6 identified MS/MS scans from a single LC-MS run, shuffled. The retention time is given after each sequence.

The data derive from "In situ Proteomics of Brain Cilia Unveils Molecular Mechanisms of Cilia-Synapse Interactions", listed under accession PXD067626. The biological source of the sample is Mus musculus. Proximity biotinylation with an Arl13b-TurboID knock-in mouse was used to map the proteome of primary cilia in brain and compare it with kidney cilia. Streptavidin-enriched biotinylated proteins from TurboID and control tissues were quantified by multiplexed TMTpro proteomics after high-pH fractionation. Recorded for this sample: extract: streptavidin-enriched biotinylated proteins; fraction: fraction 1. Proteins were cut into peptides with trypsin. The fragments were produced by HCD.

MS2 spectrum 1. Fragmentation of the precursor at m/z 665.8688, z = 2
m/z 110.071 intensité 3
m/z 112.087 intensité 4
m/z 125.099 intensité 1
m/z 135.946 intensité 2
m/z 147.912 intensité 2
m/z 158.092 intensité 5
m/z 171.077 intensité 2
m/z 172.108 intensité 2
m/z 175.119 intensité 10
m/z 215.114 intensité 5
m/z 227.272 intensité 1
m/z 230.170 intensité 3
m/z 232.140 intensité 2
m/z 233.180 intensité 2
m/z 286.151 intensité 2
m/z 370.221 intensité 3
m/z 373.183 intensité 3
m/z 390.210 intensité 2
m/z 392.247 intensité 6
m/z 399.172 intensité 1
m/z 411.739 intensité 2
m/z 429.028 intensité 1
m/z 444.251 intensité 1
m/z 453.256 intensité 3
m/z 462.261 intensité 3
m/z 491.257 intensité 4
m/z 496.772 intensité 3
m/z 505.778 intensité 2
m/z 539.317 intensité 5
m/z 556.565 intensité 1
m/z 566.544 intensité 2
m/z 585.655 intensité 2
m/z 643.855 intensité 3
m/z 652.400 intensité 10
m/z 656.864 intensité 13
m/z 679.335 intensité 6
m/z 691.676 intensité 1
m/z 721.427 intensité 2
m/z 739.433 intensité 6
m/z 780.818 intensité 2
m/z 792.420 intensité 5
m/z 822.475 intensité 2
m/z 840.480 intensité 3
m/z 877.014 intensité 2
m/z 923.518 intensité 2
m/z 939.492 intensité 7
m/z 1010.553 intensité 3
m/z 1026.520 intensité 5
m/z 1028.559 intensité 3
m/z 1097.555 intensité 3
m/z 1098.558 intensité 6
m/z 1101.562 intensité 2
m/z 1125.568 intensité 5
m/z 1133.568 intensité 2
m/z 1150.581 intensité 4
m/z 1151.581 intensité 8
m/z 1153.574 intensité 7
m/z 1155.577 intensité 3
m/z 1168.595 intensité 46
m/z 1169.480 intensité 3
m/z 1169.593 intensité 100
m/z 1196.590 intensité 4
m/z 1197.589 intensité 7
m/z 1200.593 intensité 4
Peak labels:
112.087  R-17 immonium
158.092  y1-17
175.119  y1
215.114  y2-17
232.140  y2
286.151  y3-17
373.183  y4-17
390.210  y4
392.247  b1
491.257  y5
539.317  b2
652.400  b3
656.864  parent-18^2+
679.335  y7
721.427  b4-18
739.433  b4
792.420  y8
822.475  b5-18
840.480  b5
923.518  b6-18
939.492  y9
1010.553  b7-18
1028.559  b7
Best candidate: (tmtpro)-SFLSTTSAGR
Posterior probability: 99%
Alternatives: none in contention
RT (min): 25.5

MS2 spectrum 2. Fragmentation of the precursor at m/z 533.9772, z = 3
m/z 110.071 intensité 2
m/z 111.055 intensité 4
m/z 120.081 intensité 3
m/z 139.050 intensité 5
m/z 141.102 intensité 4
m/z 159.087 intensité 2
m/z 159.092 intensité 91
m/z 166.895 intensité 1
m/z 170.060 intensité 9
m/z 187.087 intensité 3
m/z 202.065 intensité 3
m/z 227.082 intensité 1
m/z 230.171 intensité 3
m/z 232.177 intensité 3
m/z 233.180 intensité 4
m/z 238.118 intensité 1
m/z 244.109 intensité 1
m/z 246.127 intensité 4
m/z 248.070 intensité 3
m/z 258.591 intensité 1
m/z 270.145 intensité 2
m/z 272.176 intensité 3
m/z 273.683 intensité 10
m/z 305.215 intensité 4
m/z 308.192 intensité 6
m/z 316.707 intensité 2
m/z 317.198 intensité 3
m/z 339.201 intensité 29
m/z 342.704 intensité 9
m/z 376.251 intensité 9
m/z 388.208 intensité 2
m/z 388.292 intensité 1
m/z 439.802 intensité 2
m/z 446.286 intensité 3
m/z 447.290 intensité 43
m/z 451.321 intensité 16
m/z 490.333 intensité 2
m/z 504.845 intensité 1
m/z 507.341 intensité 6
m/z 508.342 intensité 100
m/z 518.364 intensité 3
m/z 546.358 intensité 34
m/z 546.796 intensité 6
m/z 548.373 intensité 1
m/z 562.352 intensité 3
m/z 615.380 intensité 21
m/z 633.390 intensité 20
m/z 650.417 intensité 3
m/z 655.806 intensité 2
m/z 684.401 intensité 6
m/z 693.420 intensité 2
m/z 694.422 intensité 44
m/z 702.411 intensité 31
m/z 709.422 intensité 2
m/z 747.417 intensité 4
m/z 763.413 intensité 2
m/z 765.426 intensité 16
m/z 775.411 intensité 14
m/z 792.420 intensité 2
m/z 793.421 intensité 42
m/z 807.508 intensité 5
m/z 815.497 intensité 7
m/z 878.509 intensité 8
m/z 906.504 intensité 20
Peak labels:
159.092  W immonium
244.109  internal WG
248.070  internal SC(cam)
305.215  tag ion
339.201  y3-17^2+
376.251  b1
447.290  b2
451.321  y1
490.333  y2-18
508.342  y2
518.364  a3
546.358  b3
615.380  b4-18
633.390  b4
694.422  y3
765.426  a5
775.411  b5-18
793.421  b5
807.508  y4
878.509  a6
906.504  b6
Best candidate: (tmtpro)-AAVSC(cam)LWGK(tmtpro)
Posterior probability: 99%
Alternatives: none in contention
RT (min): 45.7

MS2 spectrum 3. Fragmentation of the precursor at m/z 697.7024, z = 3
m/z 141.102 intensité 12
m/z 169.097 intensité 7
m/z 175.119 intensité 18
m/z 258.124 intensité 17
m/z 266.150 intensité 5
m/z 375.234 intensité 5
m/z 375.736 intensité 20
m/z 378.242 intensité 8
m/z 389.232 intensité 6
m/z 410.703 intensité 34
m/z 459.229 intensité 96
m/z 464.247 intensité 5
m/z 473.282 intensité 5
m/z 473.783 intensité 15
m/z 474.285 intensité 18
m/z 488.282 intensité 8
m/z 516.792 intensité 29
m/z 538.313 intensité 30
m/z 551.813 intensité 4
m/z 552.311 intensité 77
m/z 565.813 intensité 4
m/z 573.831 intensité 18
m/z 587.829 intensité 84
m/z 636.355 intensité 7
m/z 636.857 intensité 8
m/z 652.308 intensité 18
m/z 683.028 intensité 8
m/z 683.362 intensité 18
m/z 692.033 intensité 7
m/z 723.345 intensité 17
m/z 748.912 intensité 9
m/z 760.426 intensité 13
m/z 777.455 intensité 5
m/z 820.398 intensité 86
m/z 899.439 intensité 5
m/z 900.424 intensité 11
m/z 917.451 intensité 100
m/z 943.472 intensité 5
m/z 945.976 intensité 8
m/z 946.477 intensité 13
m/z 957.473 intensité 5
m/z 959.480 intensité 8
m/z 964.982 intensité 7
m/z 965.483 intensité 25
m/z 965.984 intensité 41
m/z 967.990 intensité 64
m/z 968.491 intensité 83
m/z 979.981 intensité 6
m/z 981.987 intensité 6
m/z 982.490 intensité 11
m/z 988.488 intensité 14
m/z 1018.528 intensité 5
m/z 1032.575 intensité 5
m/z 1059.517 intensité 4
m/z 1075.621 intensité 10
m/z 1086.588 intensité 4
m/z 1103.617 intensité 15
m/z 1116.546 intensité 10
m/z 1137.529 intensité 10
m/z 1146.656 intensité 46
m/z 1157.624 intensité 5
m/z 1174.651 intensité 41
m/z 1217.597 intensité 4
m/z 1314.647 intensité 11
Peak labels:
141.102  internal AP-28
169.097  internal AP
175.119  y1
266.150  internal APP
389.232  b4^2+
410.703  y8^2+
459.229  y9^2+
464.247  y4
488.282  b6^2+
516.792  b7^2+
552.311  b8^2+
587.829  b9^2+
636.355  b10^2+
636.857  b10^2+ M+1
652.308  y6
692.033  parent-17^3+
723.345  y7
748.912  b13^2+
760.426  b4-17
777.455  b4
820.398  y8
899.439  y9-18
900.424  y9-17
917.451  y9
988.488  y10
1032.575  b7
1059.517  y11
1075.621  a8
1086.588  b8-17
1103.617  b8
1116.546  y12
1146.656  a9
1157.624  b9-17
1174.651  b9
1217.597  y13
1314.647  y14
Best candidate: (tmtpro)-RNTTPTGAAPPAGMTSTR
Posterior probability: 99%
Alternatives: none in contention
RT (min): 14.3

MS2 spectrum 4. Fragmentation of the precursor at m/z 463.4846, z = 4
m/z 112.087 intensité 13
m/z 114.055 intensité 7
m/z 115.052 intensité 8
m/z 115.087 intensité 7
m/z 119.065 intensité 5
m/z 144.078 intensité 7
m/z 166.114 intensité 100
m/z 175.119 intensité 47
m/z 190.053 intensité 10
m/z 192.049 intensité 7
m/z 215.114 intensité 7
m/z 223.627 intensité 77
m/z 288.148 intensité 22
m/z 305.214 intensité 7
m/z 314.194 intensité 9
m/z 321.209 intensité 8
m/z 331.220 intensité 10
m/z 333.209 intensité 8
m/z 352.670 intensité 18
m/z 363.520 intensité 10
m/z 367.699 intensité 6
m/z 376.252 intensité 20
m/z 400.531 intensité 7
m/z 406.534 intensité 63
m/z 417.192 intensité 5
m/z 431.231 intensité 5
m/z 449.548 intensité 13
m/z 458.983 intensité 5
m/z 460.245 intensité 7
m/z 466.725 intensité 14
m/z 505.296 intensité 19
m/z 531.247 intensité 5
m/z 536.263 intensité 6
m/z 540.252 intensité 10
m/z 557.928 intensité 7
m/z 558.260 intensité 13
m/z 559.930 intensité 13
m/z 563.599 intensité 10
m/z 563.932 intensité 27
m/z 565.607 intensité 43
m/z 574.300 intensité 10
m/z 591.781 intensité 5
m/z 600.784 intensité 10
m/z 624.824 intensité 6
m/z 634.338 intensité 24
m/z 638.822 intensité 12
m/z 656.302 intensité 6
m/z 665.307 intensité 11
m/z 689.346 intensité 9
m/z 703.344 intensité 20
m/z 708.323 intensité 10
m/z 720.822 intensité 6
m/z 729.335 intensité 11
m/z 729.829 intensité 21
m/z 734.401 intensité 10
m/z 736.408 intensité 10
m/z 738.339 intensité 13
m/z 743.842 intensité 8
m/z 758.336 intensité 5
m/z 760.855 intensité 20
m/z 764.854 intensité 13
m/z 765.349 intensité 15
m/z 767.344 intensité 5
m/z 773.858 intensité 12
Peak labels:
112.087  R-17 immonium
166.114  y2^2+
175.119  y1
215.114  y3-17^2+
223.627  y3^2+
288.148  y4^2+
305.214  tag ion
314.194  y2-17
331.220  y2
352.670  y5^2+
363.520  y8^3+
376.252  b1
406.534  y9^3+
417.192  y6^2+
449.548  y10^3+
458.983  parent-18^4+
460.245  b5^2+
466.725  y7^2+
505.296  b2
536.263  y8-17^2+
558.260  y4-17
574.300  b7^2+
600.784  y9-17^2+
634.338  b3
638.822  b8^2+
665.307  y10-17^2+
703.344  b9^2+
729.335  y11-18^2+
729.829  y11-17^2+
738.339  y11^2+
760.855  b10^2+
Best candidate: (tmtpro)-AEEERVEEEDRR
Posterior probability: 99%
Alternatives: none in contention
RT (min): 7.7

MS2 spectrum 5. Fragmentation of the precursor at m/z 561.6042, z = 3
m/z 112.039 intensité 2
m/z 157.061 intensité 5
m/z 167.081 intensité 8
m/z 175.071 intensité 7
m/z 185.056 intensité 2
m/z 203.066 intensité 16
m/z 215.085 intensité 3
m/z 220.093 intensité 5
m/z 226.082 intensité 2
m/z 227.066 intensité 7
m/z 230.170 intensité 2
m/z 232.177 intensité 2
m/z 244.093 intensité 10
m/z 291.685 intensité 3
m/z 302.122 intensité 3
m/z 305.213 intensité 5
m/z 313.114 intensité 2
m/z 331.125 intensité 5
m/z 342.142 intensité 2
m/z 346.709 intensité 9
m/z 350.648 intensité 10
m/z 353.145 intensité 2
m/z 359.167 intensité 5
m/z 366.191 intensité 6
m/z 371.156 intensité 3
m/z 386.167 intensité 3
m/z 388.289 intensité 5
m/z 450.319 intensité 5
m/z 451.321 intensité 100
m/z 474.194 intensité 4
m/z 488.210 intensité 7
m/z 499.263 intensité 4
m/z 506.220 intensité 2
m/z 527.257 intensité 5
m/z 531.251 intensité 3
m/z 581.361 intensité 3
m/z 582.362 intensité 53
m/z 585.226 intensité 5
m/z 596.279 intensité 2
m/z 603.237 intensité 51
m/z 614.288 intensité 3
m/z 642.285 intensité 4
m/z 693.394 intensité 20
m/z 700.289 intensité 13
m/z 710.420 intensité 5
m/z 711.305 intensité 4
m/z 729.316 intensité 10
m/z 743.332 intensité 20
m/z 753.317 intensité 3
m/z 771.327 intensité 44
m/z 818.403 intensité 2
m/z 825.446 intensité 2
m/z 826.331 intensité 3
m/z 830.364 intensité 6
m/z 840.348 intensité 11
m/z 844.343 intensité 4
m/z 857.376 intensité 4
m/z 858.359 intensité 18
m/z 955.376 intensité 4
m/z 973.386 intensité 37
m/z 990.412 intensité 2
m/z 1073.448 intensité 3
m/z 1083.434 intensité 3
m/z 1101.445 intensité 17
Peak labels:
175.071  internal DS-28
185.056  internal DS-18
203.066  internal DS
227.066  b2-18
244.093  internal DQ
291.685  y2^2+
302.122  b5^2+
305.213  tag ion
313.114  internal SDQ-18
331.125  internal SDQ
350.648  b6^2+
359.167  internal DSR
371.156  internal DPAS
386.167  b7^2+
451.321  y1
474.194  internal DSRD
488.210  b4
582.362  y2
585.226  b5-18
603.237  b5
693.394  y3-17
700.289  b6
710.420  y3
743.332  a7
753.317  b7-18
771.327  b7
825.446  y4
830.364  a8
840.348  b8-18
858.359  b8
955.376  b9-18
973.386  b9
1073.448  a10
1083.434  b10-18
1101.445  b10
Best candidate: (ac)-SDSRDPASDQMK(tmtpro)
Posterior probability: 99%
Alternatives: none in contention
RT (min): 11.9

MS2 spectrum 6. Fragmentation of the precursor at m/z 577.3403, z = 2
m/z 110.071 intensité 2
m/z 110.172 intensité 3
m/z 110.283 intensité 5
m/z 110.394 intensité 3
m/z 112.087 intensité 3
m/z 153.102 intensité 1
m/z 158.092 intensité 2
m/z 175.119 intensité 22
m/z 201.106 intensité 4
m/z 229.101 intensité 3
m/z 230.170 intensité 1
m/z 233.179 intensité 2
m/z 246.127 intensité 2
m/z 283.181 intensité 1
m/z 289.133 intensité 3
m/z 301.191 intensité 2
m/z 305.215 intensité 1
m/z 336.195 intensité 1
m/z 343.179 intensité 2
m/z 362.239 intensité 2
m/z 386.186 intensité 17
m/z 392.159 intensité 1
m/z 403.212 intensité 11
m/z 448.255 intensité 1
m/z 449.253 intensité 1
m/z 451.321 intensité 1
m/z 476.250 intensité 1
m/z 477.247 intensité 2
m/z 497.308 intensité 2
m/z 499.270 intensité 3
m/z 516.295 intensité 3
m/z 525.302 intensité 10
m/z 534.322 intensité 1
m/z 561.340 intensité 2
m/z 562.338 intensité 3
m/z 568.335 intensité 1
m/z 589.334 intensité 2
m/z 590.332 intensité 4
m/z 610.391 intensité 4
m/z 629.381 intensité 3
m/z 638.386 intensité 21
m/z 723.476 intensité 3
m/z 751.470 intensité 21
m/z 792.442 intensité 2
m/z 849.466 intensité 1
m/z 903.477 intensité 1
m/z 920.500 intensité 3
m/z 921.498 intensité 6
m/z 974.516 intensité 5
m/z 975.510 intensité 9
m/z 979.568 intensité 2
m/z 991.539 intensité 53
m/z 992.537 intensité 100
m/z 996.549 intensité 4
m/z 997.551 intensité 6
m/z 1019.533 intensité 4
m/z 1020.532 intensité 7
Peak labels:
112.087  R-17 immonium
158.092  y1-17
175.119  y1
289.133  y2-17
305.215  tag ion
362.239  b1
386.186  y3-17
403.212  y3
497.308  a2
499.270  y4-17
516.295  y4
525.302  b2
568.335  parent-18^2+
610.391  a3
629.381  y5
638.386  b3
723.476  a4
751.470  b4
792.442  y6
979.568  b6
Best candidate: (tmtpro)-GYLLPMR
Posterior probability: 98%
Alternatives: none in contention
RT (min): 40.5